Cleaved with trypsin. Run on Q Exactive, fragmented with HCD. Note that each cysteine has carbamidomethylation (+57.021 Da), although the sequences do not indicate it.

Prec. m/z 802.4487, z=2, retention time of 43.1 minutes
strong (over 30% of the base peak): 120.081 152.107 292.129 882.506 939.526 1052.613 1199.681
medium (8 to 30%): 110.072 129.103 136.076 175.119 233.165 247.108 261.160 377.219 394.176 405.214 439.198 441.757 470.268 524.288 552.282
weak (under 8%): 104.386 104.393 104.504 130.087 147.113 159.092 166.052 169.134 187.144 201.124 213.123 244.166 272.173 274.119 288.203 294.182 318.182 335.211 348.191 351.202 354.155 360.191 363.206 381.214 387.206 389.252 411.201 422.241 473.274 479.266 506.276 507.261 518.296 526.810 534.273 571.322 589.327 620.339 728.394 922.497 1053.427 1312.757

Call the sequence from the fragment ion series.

The precursor at m/z 802.4487, charge 2+, has a neutral mass of 1602.883 Da.

Series: y; read from: C-terminus; start: water plus a proton (19.018):
y1 175.119: +156.101 = R
y2 288.203: +113.084 = L/I
y3 389.252: +101.049 = T
y4 518.296: +129.044 = E
y5 589.327: +71.031 = A
y7 882.506: +293.179 = possibly H + R (order not shown)
y8 939.526: +57.020 = G
y9 1052.613: +113.087 = L/I
y10 1199.681: +147.068 = F
y11 1312.757: +113.076 = L/I
Intact peptide (MH+) less the final y ion: 291.13 = possibly Q + Y (order not shown)

b ladder (N-terminus first), start = proton (1.007):
b ion 292.129: +291.122 = possibly Q + Y (order not shown)
b ion 405.214: +113.085 = L/I
b ion 552.282: +147.068 = F

What the steps support is [291.122 Da]LFLG[293.179 Da]AETLR; they leave the rest open. Each L may be isoleucine.

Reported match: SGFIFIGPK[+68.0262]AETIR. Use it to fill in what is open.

Gap 291.122 -> SGF (291.122)
Gap 293.179 -> PK[+68.0262] (293.174)
Calculated mass 1602.877 Da; observed 1602.883 Da.

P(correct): 0.99
Assignments: y8 at 939.526, immonium F at 120.081, b3 at 292.129, y9 at 1052.613, y10 at 1199.681, y7 at 882.506, b4 at 405.214, internal-FI-CO at 233.165, b5 at 552.282, y1 at 175.119, internal-FI at 261.160, a5 at 524.288, a4 at 377.219, y7++ at 441.757, y8++ at 470.268, internal-GPK[+68.0262] at 351.202, y5 at 589.327, b4-H2O at 387.206, y3 at 389.252, y4 at 518.296, b5-H2O at 534.273, b3-H2O at 274.119, y8-NH3 at 922.497, internal-GFI at 318.182, internal-PK[+68.0262] at 294.182, y9++ at 526.810, y11 at 1312.757, internal-GPK[+68.0262]A at 422.241, y2 at 288.203, y5-H2O at 571.322